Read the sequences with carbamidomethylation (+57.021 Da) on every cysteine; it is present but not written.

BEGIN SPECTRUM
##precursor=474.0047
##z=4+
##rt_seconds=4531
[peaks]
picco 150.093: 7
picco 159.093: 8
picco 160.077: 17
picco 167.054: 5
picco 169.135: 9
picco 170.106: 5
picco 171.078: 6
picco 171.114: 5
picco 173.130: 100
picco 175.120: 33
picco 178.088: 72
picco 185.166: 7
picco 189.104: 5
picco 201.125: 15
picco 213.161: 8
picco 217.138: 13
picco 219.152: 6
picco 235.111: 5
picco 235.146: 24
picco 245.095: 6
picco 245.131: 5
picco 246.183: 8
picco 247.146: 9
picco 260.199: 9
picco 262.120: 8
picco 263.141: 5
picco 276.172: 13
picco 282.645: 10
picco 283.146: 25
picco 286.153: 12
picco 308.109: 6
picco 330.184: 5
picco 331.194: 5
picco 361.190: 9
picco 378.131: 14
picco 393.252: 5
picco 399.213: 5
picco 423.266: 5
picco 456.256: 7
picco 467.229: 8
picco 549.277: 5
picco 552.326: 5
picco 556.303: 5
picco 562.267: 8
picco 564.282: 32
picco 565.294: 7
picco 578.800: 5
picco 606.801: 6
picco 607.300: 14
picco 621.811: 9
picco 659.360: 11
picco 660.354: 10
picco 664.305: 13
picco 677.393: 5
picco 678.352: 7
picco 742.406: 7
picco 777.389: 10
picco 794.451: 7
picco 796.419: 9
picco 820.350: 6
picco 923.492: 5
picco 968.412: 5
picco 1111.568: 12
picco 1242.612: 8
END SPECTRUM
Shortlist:
1. VYFKIMSTEDKQYLK | very likely
Modified residues: none
Molecular formula: C88H137N19O25S
Mass error: +7.6 ppm
Explained intensity: 14%
Cleavages seen: 9 of 14
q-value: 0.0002
Residues the ladder does not order: V1-Y2, S7-T8, D10-Q12, L14-K15
Ion assignments: a_2 (235.146); b_2-H2O (245.131); y_2 (260.199); b_2 (263.141); y_3 (423.266); y_10^2 (621.811); y_11^2 (678.352); y_12^2 (742.406); y_6 (794.451); y_7 (923.492); y_9 (1111.568); y_10 (1242.612)

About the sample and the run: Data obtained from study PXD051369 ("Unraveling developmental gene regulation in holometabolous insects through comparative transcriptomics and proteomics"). Derived from Bombyx mori. Experimental condition: material: whole animal; time: egg, freshly laid (white); stage: egg. The sample was digested using trypsin. The measurements used Orbitrap Exploris 480 as the mass spectrometer and HCD for fragmentation.